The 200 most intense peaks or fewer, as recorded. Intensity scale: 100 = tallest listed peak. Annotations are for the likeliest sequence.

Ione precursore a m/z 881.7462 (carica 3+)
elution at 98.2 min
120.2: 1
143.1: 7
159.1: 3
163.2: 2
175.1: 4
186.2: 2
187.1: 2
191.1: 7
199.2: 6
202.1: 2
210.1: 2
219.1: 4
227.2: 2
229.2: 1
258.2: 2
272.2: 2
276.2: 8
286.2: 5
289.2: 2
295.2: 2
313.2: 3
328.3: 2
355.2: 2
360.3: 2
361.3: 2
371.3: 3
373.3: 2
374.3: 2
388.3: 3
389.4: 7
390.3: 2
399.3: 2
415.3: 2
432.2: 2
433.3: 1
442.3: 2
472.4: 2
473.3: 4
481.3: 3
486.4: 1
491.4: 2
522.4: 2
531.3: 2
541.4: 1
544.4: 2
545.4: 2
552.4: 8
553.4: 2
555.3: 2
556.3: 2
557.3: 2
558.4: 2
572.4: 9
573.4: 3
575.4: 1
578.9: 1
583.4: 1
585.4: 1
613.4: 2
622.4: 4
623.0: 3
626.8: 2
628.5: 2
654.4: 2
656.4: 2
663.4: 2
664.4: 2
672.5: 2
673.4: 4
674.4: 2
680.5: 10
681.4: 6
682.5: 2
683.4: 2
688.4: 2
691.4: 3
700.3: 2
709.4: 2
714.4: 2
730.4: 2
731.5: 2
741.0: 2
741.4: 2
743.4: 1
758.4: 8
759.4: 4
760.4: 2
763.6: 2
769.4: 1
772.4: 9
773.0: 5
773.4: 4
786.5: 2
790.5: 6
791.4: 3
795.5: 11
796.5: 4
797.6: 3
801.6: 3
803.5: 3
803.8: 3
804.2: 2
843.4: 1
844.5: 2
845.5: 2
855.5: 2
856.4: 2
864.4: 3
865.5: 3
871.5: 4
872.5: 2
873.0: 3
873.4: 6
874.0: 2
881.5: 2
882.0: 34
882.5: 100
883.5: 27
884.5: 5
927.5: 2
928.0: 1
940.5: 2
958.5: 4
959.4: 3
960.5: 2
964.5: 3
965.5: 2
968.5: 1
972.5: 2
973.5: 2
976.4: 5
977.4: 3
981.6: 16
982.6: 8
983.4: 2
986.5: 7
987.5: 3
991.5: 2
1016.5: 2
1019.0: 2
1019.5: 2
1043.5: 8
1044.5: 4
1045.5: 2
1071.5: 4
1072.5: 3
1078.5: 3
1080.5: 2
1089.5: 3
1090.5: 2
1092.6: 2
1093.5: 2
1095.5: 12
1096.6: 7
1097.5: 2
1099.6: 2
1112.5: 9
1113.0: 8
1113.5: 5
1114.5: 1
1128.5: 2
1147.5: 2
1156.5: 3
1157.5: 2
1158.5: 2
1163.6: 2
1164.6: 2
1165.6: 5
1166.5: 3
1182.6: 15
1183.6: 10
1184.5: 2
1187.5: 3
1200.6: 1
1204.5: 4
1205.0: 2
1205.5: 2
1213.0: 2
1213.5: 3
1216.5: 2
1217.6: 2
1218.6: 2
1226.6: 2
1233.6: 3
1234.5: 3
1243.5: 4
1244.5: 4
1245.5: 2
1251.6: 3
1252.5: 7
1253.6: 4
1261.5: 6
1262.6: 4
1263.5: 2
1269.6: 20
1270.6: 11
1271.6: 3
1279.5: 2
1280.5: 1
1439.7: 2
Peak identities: [(159.1, "immonium W"), (175.1, "y(1)"), (191.1, "a(2)"), (219.1, "b(2)"), (258.2, "y(2)-H2O"), (276.2, "y(2)"), (371.3, "y(3)-H2O"), (389.4, "y(3)"), (390.3, "y(3) iso1"), (399.3, "b(4)-H2O"), (531.3, "b(5)"), (552.4, "y(4)"), (553.4, "y(4) iso1"), (680.5, "y(5)"), (691.4, "b(6)"), (731.5, "b(13)++"), (772.4, "b(7)-H2O"), (790.5, "b(7)"), (791.4, "b(7) iso1"), (795.5, "y(6)"), (796.5, "y(6) iso1"), (864.4, "y(7)-H2O"), (927.5, "y(16)++"), (958.5, "b(8)-H2O"), (964.5, "y(8)-NH3"), (965.5, "y(8)-NH3 iso1"), (976.4, "b(8)"), (977.4, "b(8) iso1"), (981.6, "y(8)"), (1071.5, "b(9)-H2O"), (1072.5, "b(9)-H2O iso1"), (1089.5, "b(9)"), (1090.5, "b(9) iso1"), (1095.5, "y(9)"), (1096.6, "y(9) iso1"), (1165.6, "y(10)-NH3"), (1166.5, "y(10)-NH3 iso1"), (1182.6, "y(10)"), (1183.6, "y(10) iso1"), (1187.5, "b(10)-NH3"), (1261.5, "b(11)"), (1262.6, "b(11) iso1"), (1269.6, "y(11)"), (1270.6, "y(11) iso1"), (1439.7, "y(13)")]
Interpretation: SMPTNC[Carbamidomethyl]VWLDGLSSNVSDQYLTR [secure]
Modifications: carbamidomethylation on C6; Bond coverage: 18 of 22; Organism: Homo sapiens; Measured neutral mass: 2642.217 Da

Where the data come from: Organism of origin: Homo sapiens. Proteins were digested with trypsin. The instrument in this experiment was Orbitrap Fusion Lumos; ions were fragmented by HCD. Low-resolution MS/MS; allow 0.5 m/z on fragment masses.